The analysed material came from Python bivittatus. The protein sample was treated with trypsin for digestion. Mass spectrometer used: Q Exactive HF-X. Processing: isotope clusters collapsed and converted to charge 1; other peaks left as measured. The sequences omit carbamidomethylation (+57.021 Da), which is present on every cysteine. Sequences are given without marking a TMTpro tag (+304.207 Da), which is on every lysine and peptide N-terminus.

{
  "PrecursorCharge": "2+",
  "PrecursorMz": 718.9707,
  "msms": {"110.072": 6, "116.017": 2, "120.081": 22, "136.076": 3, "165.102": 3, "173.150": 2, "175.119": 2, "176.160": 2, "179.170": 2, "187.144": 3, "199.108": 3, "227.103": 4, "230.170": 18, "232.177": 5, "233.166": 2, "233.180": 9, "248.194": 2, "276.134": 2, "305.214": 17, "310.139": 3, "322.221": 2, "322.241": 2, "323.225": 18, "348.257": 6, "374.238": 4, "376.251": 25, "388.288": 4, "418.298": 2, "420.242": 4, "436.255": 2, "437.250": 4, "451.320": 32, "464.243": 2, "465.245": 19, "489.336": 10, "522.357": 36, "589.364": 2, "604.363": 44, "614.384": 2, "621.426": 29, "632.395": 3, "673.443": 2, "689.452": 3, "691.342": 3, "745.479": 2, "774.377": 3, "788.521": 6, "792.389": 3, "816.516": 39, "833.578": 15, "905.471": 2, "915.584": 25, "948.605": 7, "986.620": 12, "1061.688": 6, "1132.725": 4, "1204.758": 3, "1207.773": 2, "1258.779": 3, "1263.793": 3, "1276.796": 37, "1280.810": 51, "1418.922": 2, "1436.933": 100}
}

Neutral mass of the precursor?
Mass (neutral) 1435.927 Da, computed as (m/z − 1.00728) × 2.

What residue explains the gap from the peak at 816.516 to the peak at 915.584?
Peak-to-peak difference 99.068; matches valine (V), residue mass 99.068.

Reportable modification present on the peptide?
No, nothing to report.

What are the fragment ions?
451.32 = y1, 522.36 = y2, 621.43 = y3, 833.58 = y5, 948.61 = y6, 1061.69 = y7, 376.25 = b1, 489.34 = b2, 604.36 = b3, 816.52 = b5, 915.58 = b6, 986.62 = b7, 348.26 = a1, 788.52 = a5, 1436.93 = precursor, 305.21 = tag ion

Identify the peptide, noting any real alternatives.
- ALDLVVAK (prob. 99%)

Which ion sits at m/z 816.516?
m/z 816.516 is identified as b5, representing the first 5 residues (ALDLV), charge 1+.

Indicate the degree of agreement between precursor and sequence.
Calculated m/z: 718.9702; error: +0.6 ppm.

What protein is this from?
26S proteasome non-ATPase regulatory subunit 3 (PSMD3, A0A9F5MX80), residues 189 to 196.